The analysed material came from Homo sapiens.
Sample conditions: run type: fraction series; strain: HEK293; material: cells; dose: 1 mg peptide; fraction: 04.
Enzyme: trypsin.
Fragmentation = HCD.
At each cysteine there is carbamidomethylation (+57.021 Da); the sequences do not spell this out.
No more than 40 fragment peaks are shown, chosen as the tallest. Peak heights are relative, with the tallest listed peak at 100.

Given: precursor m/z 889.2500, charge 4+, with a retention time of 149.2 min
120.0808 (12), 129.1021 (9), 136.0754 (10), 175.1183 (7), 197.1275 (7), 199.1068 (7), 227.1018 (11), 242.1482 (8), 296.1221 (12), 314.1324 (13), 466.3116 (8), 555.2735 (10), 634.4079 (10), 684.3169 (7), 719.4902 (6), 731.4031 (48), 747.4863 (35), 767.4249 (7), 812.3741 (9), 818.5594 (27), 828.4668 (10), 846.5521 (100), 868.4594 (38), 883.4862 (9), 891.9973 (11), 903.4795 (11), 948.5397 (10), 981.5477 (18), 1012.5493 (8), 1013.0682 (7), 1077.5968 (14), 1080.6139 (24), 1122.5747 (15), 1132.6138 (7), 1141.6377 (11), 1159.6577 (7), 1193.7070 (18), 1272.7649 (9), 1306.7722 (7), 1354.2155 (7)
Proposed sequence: RPIVPALVPESLQEQIQSNFIIVIHPGSTTLR selected as M+1 (prob. 0.90)
Order taken from the database: R1-V4, P5-A6, P9-L12, Q13-E14, Q17-F20, P26-L31
Identified fragments:
120.0808 12 F immonium
129.1021 9 unassigned
136.0754 10 unassigned
175.1183 7 y1
197.1275 7 VP internal
199.1068 7 PE-CO internal
227.1018 11 PE internal
242.1482 8 LQ internal
296.1221 12 PES-H2O internal
314.1324 13 PES internal
466.3116 8 b4
555.2735 10 PESLQ internal
634.4079 10 b6
684.3169 7 PESLQE internal
719.4902 6 a7
731.4031 48 y7
747.4863 35 b7
767.4249 7 unassigned
812.3741 9 unassigned
818.5594 27 a8
828.4668 10 unassigned
846.5521 100 b8
868.4594 38 y8
883.4862 9 y16-NH3++
891.9973 11 y16++
903.4795 11 unassigned
948.5397 10 y17++
981.5477 18 y9
1012.5493 8 y18++
1013.0682 7 unassigned
1077.5968 14 unassigned
1080.6139 24 y10
1122.5747 15 unassigned
1132.6138 7 y20-NH3++
1141.6377 11 unassigned
1159.6577 7 unassigned
1193.7070 18 y11
1272.7649 9 b12
1306.7722 7 y12
1354.2155 7 y24++